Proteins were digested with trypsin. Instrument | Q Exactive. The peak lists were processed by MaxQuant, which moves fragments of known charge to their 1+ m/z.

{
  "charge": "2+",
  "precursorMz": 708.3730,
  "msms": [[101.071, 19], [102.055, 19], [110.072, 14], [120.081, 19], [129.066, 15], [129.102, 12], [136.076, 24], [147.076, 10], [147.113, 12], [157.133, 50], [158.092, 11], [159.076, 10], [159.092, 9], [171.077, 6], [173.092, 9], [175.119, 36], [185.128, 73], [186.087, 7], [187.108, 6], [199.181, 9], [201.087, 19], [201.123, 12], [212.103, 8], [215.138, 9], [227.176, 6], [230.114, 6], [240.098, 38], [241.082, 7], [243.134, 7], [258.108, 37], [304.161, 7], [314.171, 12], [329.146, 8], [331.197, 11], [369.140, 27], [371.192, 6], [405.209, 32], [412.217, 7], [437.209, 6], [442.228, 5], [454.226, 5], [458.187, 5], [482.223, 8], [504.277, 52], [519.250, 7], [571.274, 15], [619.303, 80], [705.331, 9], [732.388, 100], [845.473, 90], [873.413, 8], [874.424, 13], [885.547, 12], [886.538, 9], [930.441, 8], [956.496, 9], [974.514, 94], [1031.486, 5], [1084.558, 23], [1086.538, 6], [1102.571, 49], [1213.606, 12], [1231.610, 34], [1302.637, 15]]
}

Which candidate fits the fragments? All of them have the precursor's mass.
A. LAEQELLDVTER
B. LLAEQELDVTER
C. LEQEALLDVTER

Answer A: LAEQELLDVTER.

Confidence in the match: near certain, 99%
Assignments:
101.071  Imm-Q
102.055  Imm-E
157.133  a2
158.092  y1-17
173.092  internal AE-28
175.119  y1
185.128  b2
199.181  internal LL-28
201.087  internal AE
201.123  internal VT
215.138  internal EL-28
227.176  internal LL
230.114  internal EQ-28
240.098  internal EQ-18
243.134  internal EL
258.108  internal EQ
304.161  y2
314.171  b3
329.146  internal AEQ
371.192  internal QEL
405.209  y3
442.228  b4
458.187  internal AEQE
504.277  y4
571.274  b5
619.303  y5
732.388  y6
845.473  y7
956.496  y8-18
974.514  y8
1084.558  y9-18
1102.571  y9
1213.606  y10-18
1231.610  y10